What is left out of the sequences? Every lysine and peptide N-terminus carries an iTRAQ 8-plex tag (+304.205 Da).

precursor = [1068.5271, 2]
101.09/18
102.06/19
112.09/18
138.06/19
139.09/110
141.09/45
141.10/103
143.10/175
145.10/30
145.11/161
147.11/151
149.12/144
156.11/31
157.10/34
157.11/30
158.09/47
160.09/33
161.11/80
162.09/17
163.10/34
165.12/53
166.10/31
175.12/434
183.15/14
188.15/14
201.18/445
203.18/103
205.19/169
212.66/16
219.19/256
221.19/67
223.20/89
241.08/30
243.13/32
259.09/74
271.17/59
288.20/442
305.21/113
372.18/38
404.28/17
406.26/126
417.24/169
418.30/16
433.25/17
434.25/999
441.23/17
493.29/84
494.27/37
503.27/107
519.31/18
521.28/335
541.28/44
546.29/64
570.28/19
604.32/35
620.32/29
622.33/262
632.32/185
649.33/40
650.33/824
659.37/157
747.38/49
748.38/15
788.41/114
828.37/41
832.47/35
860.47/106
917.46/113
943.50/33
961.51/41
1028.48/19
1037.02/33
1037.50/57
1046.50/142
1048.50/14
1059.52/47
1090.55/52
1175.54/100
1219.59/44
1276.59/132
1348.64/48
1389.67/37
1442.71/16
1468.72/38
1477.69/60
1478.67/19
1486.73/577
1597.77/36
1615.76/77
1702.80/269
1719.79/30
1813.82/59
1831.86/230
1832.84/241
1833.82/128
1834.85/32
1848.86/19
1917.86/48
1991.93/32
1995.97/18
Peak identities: 175.12 = y1 +R | 288.20 = y2 +L | 417.24 = y3 +E | 546.29 = y4 +E | 659.37 = y5 +L | 788.41 = y6 +E | 917.46 = y7 +E | 1046.50 = y8 +E | 1175.54 = y9 +E | 1276.59 = y10 +T | 1389.67 = y11 +L | 1486.73 = y12 +P | 1615.76 = y13 +E | 1702.80 = y14 +S | 434.25 = b1 +E | 521.28 = b2 +S | 650.33 = b3 +E | 747.38 = b4 +P | 860.47 = b5 +L | 961.51 = b6 +T | 1090.55 = b7 +E | 1219.59 = b8 +E | 1348.64 = b9 +E | 1477.69 = b10 +E | 1719.79 = b12 +LE | 1848.86 = b13 +E | 157.11 = y1-H2O | 158.09 = y1-NH3 | 271.17 = y2-NH3 | 1028.48 = y8-H2O | 1468.72 = y12-H2O | 1597.77 = y13-H2O | 503.27 = b2-H2O | 632.32 = b3-H2O | 943.50 = b6-H2O | 406.26 = a1 | 493.29 = a2 | 622.33 = a3 | 832.47 = a5 | 1059.52 = parent-H2O^2 | 241.08 = EE-H2O internal | 243.13 = EL internal | 259.09 = EE internal | 372.18 = EEL internal | 441.23 = EPLT internal | 570.28 = PLTEE internal | 102.06 = imm. E | 112.09 = imm. R-NH3 | 305.21 = intact tag
Best match: ESEPLTEEEELEELR
Confidence in the match: confident
Mods: only the fixed ones
Molecular formula: C83[13C]7H146N21[15N]O37
Precursor mass error: -1.3 ppm
Intensity explained: 65%
Bonds covered: 14 of 14

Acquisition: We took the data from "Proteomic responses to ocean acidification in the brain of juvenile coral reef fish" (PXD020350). Sample from Acanthochromis polyacanthus. Conditions of this sample: material: whole brain; time: juvenile, 5 weeks old; extract: protein, tryptic peptides, SCX fractionated; mixed channels: control and elevated CO2 (short-term, long-term, inter-generational) for sensitive and tolerant parental phenotypes. The peptides result from digestion with trypsin. Mass spectrometer: Q Exactive HF.